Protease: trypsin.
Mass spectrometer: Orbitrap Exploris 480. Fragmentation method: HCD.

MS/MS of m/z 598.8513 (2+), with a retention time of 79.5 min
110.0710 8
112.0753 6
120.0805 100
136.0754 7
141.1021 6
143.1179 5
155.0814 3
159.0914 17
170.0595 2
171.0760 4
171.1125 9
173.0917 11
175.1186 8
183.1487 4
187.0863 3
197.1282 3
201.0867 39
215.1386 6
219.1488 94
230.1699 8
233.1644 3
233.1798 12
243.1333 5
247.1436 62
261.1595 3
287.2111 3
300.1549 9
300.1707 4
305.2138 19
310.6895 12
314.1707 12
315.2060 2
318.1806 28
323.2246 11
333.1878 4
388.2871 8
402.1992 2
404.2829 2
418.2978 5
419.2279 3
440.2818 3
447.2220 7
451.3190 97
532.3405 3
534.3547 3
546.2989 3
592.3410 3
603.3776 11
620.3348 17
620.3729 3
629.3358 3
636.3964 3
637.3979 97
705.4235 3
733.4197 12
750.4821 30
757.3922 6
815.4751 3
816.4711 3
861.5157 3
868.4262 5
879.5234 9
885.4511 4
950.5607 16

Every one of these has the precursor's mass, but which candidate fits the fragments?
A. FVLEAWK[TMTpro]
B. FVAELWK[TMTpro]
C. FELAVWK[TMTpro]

Option B. b and y ions with a match: 4 for A, 8 for B and 2 for C.

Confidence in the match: firm, 98%
Ion assignments:
- imm(F), 120.0805
- internal VA-28, 143.1179
- imm(W), 159.0914
- internal VA, 171.1125
- internal AE-28, 173.0917
- internal AE, 201.0867
- internal EL-28, 215.1386
- a2, 219.1488
- internal EL, 243.1333
- b2, 247.1436
- internal VAE, 300.1549
- b3-18, 300.1707
- whole tag, 305.2138
- internal AEL, 314.1707
- b3, 318.1806
- a4, 419.2279
- b4, 447.2220
- y1, 451.3190
- y2-17, 620.3729
- y2, 637.3979
- y3, 750.4821
- y4-18, 861.5157
- y4, 879.5234
- y5, 950.5607